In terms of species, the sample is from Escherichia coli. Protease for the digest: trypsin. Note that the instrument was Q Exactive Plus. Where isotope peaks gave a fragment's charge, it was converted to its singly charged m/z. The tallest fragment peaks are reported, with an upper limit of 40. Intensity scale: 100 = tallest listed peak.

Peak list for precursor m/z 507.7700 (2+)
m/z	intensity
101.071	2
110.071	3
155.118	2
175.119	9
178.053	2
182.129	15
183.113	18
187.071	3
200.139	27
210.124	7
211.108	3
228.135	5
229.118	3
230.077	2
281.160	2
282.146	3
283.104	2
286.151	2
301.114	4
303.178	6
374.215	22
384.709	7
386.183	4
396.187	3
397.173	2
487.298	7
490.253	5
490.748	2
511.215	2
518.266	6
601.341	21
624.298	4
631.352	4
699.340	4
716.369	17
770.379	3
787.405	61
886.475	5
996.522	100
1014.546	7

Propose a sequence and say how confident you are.
QVADNLAQR 0.99

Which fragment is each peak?
a_1 = 101.07; y_1 = 175.12; int(AD) = 187.07; a_2 = 200.14; b_2-H2O = 210.12; b_2-NH3 = 211.11; b_2 = 228.14; int(DN) = 230.08; b_3-H2O = 281.16; b_3-NH3 = 282.15; y_2-NH3 = 286.15; int(ADN) = 301.11; y_2 = 303.18; y_3 = 374.22; b_4-H2O = 396.19; b_4-NH3 = 397.17; y_4 = 487.30; b_5-NH3 = 511.22; y_5 = 601.34; b_6-NH3 = 624.30; y_6-NH3 = 699.34; y_6 = 716.37; y_7-NH3 = 770.38; y_7 = 787.41; y_8 = 886.48

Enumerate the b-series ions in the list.
b2.

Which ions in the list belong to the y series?
y1, y2, y3, y4, y5, y6, y7 and y8.

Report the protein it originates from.
3-deoxy-manno-octulosonate cytidylyltransferase (kdsB, Q8XDG6), residues 111 to 119.

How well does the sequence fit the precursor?
Taking 507.7700 as the calculated m/z, the error equals 0.0 ppm.